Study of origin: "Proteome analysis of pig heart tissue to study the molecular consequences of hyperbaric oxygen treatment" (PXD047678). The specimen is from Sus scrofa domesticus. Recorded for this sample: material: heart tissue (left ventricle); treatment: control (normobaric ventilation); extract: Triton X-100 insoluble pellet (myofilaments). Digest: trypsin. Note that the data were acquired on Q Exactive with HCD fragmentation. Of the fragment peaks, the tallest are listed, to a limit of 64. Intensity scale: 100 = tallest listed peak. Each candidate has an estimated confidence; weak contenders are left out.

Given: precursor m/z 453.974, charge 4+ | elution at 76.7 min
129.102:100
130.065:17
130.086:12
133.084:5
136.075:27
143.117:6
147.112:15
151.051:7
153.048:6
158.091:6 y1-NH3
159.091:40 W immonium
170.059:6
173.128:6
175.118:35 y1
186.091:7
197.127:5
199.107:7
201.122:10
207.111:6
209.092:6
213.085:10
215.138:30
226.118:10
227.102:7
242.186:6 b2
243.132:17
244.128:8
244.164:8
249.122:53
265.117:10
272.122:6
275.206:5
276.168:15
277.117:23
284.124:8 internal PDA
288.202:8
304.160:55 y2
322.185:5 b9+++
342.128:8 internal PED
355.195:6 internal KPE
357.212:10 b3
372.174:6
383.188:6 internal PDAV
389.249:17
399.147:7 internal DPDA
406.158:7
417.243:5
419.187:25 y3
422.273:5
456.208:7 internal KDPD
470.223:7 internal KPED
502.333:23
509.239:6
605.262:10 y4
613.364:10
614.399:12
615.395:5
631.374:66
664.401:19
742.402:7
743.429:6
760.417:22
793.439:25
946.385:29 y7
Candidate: IKDPDAVKPEDWDER, 0.99
Modifications: none
Elemental formula: C79H121N21O28
Monoisotopic mass: 1811.8690 Da
Matched intensity: 28%
Cleavages seen: 8 of 14
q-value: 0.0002
Species: Sus scrofa
Observed mass: 1811.867 Da
Order not shown by the fragments: I1-K2, P4-K8, E10-D11